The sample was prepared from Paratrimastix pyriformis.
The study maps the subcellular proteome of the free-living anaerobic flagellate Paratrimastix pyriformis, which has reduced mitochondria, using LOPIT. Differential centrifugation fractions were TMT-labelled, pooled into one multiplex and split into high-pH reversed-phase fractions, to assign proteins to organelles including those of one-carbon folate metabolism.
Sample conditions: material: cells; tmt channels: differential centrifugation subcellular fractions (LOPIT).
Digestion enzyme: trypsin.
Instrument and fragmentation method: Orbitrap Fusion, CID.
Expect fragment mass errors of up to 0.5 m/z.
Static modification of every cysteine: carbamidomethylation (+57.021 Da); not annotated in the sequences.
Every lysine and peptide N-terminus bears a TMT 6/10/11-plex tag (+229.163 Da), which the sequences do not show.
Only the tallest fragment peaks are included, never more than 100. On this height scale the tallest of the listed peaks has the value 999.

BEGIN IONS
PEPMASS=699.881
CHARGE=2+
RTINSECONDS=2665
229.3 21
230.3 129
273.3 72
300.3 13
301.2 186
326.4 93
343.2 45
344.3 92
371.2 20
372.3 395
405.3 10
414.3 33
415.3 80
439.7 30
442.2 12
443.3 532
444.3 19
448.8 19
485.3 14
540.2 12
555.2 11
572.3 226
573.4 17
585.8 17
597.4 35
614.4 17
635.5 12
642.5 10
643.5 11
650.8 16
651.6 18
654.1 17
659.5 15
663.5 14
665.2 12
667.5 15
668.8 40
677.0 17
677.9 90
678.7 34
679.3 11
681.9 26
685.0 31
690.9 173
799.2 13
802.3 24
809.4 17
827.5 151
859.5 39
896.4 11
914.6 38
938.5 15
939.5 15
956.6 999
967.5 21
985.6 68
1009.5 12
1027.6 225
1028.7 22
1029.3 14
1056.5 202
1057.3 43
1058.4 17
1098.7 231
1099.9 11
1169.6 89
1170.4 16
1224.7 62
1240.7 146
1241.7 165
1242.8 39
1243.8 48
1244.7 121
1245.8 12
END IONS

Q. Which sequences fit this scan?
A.
1) AAAPGTESAAPAR (prob. 99%)

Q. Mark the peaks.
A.
m/z 343.2: y3
m/z 414.3: y4
m/z 572.3: y6
m/z 802.3: y8
m/z 859.5: y9
m/z 956.6: y10
m/z 1027.6: y11
m/z 1098.7: y12
m/z 301.2: b1
m/z 372.3: b2
m/z 443.3: b3
m/z 597.4: b5
m/z 827.5: b7
m/z 914.6: b8
m/z 985.6: b9
m/z 1056.5: b10
m/z 1224.7: b12
m/z 229.3: y2-NH3
m/z 967.5: b9-H2O
m/z 273.3: a1
m/z 344.3: a2
m/z 415.3: a3
m/z 690.9: precursor-H2O++
m/z 444.3: b3 iso1
m/z 573.4: y6 iso1

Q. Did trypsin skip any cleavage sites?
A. None present.